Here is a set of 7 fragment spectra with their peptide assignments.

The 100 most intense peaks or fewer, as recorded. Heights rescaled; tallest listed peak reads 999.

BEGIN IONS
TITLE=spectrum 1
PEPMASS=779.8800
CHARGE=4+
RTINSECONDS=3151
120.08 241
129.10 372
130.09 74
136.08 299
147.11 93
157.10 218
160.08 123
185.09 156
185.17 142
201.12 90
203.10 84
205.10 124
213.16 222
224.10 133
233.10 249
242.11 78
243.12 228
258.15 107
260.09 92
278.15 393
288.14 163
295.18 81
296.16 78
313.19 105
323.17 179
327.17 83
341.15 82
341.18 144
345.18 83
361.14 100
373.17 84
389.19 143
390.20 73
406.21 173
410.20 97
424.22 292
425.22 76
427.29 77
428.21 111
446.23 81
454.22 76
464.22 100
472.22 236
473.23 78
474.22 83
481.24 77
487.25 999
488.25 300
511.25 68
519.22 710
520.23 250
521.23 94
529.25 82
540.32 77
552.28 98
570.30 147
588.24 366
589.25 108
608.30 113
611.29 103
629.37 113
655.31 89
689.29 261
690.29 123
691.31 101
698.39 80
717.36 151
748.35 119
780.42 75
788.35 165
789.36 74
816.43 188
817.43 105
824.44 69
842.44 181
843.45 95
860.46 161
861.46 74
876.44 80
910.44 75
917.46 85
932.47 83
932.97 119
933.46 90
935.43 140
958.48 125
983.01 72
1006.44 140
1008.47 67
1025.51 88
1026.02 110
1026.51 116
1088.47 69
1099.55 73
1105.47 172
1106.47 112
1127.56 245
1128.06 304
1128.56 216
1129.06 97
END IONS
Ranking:
#1 GVMTTGSDIGFSVIQAHDVQNPLHFGEMK at M+1 90%
Modified residues: none
Formula: C136H211N37O43S2
Share of listed intensity explained: 27%
Bond coverage: 12 of 28
Residues whose order the peaks leave open: G1-V2, T5-I9, G10-F11, S12-V13, I14-N21, P22-L23, G26-E27
What each peak is: {"120.08": "imm F", "129.10": "a2", "130.09": "y1-NH3", "147.11": "y1", "157.10": "b2", "260.09": "internal-GSD", "278.15": "y2", "288.14": "b3", "313.19": "internal-IQA", "361.14": "internal-TGSD", "373.17": "internal-GSDI", "389.19": "b4", "464.22": "y4", "529.25": "b6-H2O", "611.29": "y5", "748.35": "y6", "932.47": "y16++", "932.97": "y16++ isotope", "933.46": "y16++ 2nd isotope", "958.48": "y8", "1025.51": "y18++", "1026.02": "y18++ isotope", "1026.51": "y18++ 2nd isotope", "1127.56": "y20++", "1128.06": "y20++ isotope", "1128.56": "y20++ 2nd isotope", "1129.06": "y20++ 3rd isotope"}

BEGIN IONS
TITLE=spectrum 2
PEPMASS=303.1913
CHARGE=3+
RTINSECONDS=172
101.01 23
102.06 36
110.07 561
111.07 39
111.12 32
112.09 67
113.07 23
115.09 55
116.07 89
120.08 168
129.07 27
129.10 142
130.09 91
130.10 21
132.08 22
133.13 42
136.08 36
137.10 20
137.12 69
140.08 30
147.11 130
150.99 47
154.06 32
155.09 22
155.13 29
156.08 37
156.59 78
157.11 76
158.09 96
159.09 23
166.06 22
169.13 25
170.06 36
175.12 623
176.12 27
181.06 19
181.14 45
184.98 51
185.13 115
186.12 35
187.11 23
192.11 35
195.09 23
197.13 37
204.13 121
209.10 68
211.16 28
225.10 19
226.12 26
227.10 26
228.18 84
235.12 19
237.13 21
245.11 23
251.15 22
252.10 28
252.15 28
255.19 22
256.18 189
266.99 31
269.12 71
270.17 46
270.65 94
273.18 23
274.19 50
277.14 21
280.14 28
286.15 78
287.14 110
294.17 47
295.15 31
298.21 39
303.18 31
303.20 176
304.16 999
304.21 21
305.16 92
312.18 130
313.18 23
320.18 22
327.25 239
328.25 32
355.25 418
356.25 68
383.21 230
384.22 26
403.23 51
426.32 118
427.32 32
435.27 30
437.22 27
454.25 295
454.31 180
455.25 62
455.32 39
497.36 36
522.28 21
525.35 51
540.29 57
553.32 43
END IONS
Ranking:
#1 RVVVAAHR 99%
Modified residues: none
Formula: C39H70N16O9
Mass error: +1.0 ppm
Share of listed intensity explained: 52%
Bond coverage: 6 of 7
Residues whose order the peaks leave open: R1-V2
What each peak is: {"110.07": "imm H", "111.07": "imm H isotope", "112.09": "imm R-NH3", "120.08": "b2-NH3++", "156.59": "y2++", "157.11": "y1-H2O", "158.09": "y1-NH3", "175.12": "y1", "176.12": "y1 isotope", "192.11": "y3++", "209.10": "internal-AH", "228.18": "a2", "256.18": "b2", "280.14": "internal-AAH", "294.17": "y2-H2O", "295.15": "y2-NH3", "298.21": "internal-VVV", "312.18": "y2", "313.18": "y2 isotope", "327.25": "a3", "328.25": "a3 isotope", "355.25": "b3", "356.25": "b3 isotope", "383.21": "y3", "384.22": "y3 isotope", "426.32": "a4", "427.32": "a4 isotope", "437.22": "y4-NH3", "454.25": "y4", "454.31": "b4", "455.25": "y4 isotope", "455.32": "b4 isotope", "497.36": "a5", "525.35": "b5", "553.32": "y5"}

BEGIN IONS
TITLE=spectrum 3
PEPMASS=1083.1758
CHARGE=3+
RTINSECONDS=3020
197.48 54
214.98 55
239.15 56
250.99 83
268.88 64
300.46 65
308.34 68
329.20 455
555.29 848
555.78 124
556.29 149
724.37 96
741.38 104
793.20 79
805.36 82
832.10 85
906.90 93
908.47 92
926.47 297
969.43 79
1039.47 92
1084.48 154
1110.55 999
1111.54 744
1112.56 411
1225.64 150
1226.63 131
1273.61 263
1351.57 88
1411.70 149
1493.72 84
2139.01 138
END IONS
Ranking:
#1 VRGGGPAETTWLGEGGGGDGYYPSGGAWPEPGR 90%
Modified residues: none
Formula: C143H203N41O47
Mass error: +9.3 ppm
Share of listed intensity explained: 66%
Bond coverage: 11 of 32
Residues whose order the peaks leave open: V1-E8, G13-E14, G15-D19, G20-Y21, P23-A27, P29-E30, P31-R33
What each peak is: {"239.15": "b2-NH3", "329.20": "y3", "555.29": "y5", "555.78": "y11++", "724.37": "b8", "741.38": "y6", "908.47": "b10-H2O", "926.47": "b10", "1110.55": "y11", "1112.56": "b11", "1225.64": "b12", "1226.63": "b12 isotope", "1273.61": "y12", "1411.70": "b14", "1493.72": "y14"}

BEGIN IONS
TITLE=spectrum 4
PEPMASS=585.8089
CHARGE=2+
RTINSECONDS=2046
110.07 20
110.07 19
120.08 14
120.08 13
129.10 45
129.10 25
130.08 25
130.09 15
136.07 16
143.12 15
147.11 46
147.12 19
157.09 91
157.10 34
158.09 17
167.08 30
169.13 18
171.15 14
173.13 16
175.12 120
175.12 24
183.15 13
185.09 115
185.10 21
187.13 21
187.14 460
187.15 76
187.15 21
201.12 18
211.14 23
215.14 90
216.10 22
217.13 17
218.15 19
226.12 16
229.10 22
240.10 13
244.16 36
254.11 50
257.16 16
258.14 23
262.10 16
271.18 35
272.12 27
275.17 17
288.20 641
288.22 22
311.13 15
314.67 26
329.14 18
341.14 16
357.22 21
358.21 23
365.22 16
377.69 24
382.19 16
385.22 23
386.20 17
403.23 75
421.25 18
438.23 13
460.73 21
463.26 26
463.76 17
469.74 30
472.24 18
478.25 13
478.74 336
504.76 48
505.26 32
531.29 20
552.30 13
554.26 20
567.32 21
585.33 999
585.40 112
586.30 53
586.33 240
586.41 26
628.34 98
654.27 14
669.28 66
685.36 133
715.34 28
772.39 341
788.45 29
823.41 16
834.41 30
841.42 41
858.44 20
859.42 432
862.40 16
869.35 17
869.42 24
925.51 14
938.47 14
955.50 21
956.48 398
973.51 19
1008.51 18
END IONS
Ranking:
#1 TLPSSGPQN[Deamidated]LR 99%
Modified residues: deamidation on N9
Formula: C49H83N15O18
Mass error: -0.7 ppm
Share of listed intensity explained: 55%
Bond coverage: 9 of 10
Residues whose order the peaks leave open: T1-L2
What each peak is: {"158.09": "y1-NH3", "175.12": "y1", "185.09": "internal-PS", "187.14": "a2", "211.14": "internal-LP", "215.14": "b2", "226.12": "internal-PQ", "254.11": "internal-PSS-H2O", "271.18": "y2-NH3", "272.12": "internal-PSS", "288.20": "y2", "314.67": "y5++", "329.14": "internal-PSSG", "341.14": "internal-PQN[Deamidated]", "377.69": "y7-H2O++", "385.22": "y3-H2O", "386.20": "y3-NH3", "403.23": "y3", "469.74": "y9-H2O++", "478.74": "y9++", "531.29": "y4", "554.26": "internal-PSSGPQ", "628.34": "y5", "685.36": "y6", "772.39": "y7", "841.42": "y8-H2O", "859.42": "y8", "938.47": "y9-H2O", "956.48": "y9"}

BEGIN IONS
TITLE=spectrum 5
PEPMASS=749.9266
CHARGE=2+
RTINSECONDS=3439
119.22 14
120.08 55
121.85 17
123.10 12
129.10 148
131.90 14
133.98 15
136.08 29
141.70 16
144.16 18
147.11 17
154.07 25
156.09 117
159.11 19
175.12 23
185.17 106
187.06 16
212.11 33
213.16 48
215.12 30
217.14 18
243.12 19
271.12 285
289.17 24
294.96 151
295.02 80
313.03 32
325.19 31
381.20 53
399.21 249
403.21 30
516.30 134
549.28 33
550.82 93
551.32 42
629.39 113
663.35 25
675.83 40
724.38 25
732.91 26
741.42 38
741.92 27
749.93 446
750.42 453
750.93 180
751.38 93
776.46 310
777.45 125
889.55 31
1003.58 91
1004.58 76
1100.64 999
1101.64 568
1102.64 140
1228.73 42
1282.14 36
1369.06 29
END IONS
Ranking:
#1 [Acetyl]-LSRPNIFILNNR 99%
Modified residues: acetylation on the N-terminus
Formula: C67H111N21O18
Mass error: -2.0 ppm
Share of listed intensity explained: 47%
Bond coverage: 9 of 11
Residues whose order the peaks leave open: L1-R3
What each peak is: {"120.08": "imm F", "175.12": "y1", "212.11": "internal-PN", "289.17": "y2", "325.19": "internal-PNI", "403.21": "y3", "516.30": "y4", "550.82": "y9++", "551.32": "y9++ isotope", "629.39": "y5", "776.46": "y6", "889.55": "y7", "1003.58": "y8", "1004.58": "y8 isotope", "1100.64": "y9", "1101.64": "y9 isotope", "1102.64": "y9 2nd isotope"}

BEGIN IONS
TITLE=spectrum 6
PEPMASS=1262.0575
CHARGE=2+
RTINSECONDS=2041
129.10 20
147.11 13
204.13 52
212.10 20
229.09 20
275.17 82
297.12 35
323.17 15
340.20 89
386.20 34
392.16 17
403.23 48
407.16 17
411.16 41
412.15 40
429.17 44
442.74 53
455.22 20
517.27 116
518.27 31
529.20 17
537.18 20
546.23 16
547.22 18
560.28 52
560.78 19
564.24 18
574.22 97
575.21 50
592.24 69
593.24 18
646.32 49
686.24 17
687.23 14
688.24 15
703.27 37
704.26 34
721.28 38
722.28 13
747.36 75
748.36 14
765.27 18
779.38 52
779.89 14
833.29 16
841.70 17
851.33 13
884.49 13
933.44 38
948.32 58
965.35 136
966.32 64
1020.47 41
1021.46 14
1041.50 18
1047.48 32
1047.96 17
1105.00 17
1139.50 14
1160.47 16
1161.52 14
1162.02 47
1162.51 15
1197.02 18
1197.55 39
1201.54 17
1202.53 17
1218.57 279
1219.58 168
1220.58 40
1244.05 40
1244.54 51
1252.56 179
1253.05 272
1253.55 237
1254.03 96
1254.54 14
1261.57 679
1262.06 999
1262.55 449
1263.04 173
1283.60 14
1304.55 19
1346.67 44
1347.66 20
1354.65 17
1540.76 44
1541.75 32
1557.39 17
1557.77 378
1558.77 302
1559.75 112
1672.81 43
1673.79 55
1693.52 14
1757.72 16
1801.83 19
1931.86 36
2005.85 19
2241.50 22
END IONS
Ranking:
#1 EANNYEEDPNKPTSWTENQAGK at M+1 90%
Modified residues: none
Formula: C106H156N30O42
Share of listed intensity explained: 75%
Bond coverage: 17 of 21
Residues whose order the peaks leave open: E1-A2, P9-N10, P12-T13
What each peak is: {"129.10": "y1-H2O", "147.11": "y1", "204.13": "y2", "212.10": "internal-PN", "229.09": "internal-NN", "275.17": "y3", "297.12": "b3-H2O", "340.20": "internal-PNK", "386.20": "y4-NH3", "392.16": "internal-NNY", "403.23": "y4", "407.16": "internal-NYE", "411.16": "b4-H2O", "412.15": "b4-NH3", "429.17": "b4", "455.22": "internal-DPNK", "517.27": "y5", "537.18": "internal-YEED", "564.24": "a5", "574.22": "b5-H2O", "575.21": "b5-NH3", "592.24": "b5", "593.24": "b5 isotope", "646.32": "y6", "703.27": "b6-H2O", "704.26": "b6-NH3", "721.28": "b6", "722.28": "b6 isotope", "747.36": "y7", "748.36": "y7 isotope", "779.38": "y14++", "779.89": "y14++ isotope", "833.29": "b7-NH3", "933.44": "y8", "948.32": "b8-NH3", "965.35": "b8", "1020.47": "y9", "1047.48": "y18++", "1161.52": "y20++", "1162.02": "y20++ isotope", "1162.51": "y20++ 2nd isotope", "1201.54": "y11-NH3", "1218.57": "y11", "1219.58": "y11 isotope", "1220.58": "y11 2nd isotope", "1252.56": "prec-H2O++", "1253.05": "prec-H2O++ isotope", "1253.55": "prec-H2O++ 2nd isotope", "1261.57": "prec++", "1262.06": "prec++ isotope", "1304.55": "b11", "1346.67": "y12", "1557.77": "y14", "1558.77": "y14 isotope", "1672.81": "y15", "1801.83": "y16", "2005.85": "b17"}

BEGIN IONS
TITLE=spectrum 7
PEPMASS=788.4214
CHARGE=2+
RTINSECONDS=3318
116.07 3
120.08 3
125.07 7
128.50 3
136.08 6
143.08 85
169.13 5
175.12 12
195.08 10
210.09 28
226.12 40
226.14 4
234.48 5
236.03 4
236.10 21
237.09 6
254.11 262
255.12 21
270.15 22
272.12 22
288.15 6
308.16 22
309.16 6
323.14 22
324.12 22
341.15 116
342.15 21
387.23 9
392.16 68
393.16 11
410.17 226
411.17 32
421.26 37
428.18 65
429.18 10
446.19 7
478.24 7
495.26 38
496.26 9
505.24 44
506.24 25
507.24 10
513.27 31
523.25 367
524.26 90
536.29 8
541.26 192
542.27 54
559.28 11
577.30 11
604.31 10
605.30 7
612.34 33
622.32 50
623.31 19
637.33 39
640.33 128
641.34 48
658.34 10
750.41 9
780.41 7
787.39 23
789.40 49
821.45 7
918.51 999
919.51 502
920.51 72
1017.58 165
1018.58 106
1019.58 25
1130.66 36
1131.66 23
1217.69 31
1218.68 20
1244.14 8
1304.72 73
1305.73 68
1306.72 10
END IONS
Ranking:
#1 [Acetyl]-TQSSLVPALTDFVR 99%
Modified residues: acetylation on the N-terminus
Formula: C70H114N18O23
Mass error: -1.4 ppm
Share of listed intensity explained: 69%
Bond coverage: 11 of 13
Residues whose order the peaks leave open: T1-Q2, F12-V13
What each peak is: {"116.07": "a1", "120.08": "imm F", "175.12": "y1", "254.11": "b2-H2O", "255.12": "b2-H2O isotope", "270.15": "internal-SSL-H2O", "272.12": "b2", "288.15": "internal-SSL", "341.15": "b3-H2O", "342.15": "b3-H2O isotope", "387.23": "internal-SSLV", "421.26": "y3", "428.18": "b4-H2O", "429.18": "b4-H2O isotope", "446.19": "b4", "536.29": "y4", "541.26": "b5-H2O", "542.27": "b5-H2O isotope", "559.28": "b5", "637.33": "y5", "640.33": "b6-H2O", "641.34": "b6-H2O isotope", "658.34": "b6", "750.41": "y6", "821.45": "y7", "918.51": "y8", "919.51": "y8 isotope", "920.51": "y8 2nd isotope", "1017.58": "y9", "1018.58": "y9 isotope", "1019.58": "y9 2nd isotope", "1130.66": "y10", "1131.66": "y10 isotope", "1217.69": "y11", "1218.68": "y11 isotope", "1304.72": "y12", "1305.73": "y12 isotope"}

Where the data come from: Sample organism: Homo sapiens. The sample was digested using trypsin. Fragmentation mode: HCD.